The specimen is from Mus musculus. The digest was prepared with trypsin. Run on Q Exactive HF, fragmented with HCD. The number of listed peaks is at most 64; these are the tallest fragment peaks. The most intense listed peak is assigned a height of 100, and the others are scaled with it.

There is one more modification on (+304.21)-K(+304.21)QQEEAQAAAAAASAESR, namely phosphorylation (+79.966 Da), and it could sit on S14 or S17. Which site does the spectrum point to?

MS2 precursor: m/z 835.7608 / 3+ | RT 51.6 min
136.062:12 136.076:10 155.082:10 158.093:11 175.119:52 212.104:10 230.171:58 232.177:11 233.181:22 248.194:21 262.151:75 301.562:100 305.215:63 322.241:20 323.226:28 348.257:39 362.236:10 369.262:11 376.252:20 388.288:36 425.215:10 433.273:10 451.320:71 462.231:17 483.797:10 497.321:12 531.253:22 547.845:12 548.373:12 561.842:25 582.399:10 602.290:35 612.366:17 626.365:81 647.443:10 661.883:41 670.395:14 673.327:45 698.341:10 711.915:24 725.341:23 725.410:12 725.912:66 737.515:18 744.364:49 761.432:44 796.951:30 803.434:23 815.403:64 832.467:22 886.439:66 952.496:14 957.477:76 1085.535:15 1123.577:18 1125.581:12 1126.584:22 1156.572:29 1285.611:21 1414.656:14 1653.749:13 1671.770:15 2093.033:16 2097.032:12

There is a fit between y2+ at 262.151 and y4+ at 462.231 and S14, and none between y2+ at 262.151 and y4+ at 462.231 and S17. The peptide is (+304.21)-K(+304.21)QQEEAQAAAAAAS(+79.97)AESR, with the modification on S14.

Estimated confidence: firm, 99%
Interpreted peaks:
y1-NH3+ 158.093
y1+ 175.119
y2+ 262.151
cleaved tag 305.215
b1++ 369.262
y4+ 462.231
b3++ 497.321
y5-H3PO4+ 531.253
b4++ 561.842
y6-H3PO4+ 602.290
b5++ 626.365
b6++ 661.883
y7-H3PO4+ 673.327
b7++ 725.912
b1+ 737.515
y8-H3PO4+ 744.364
b8++ 761.432
b9++ 796.951
y9-H3PO4+ 815.403
b10++ 832.467
y10-H3PO4+ 886.439
y11-H3PO4+ 957.477
y12-H3PO4+ 1085.535
y13-H3PO4+ 1156.572
y14-H3PO4+ 1285.611
y15-H3PO4+ 1414.656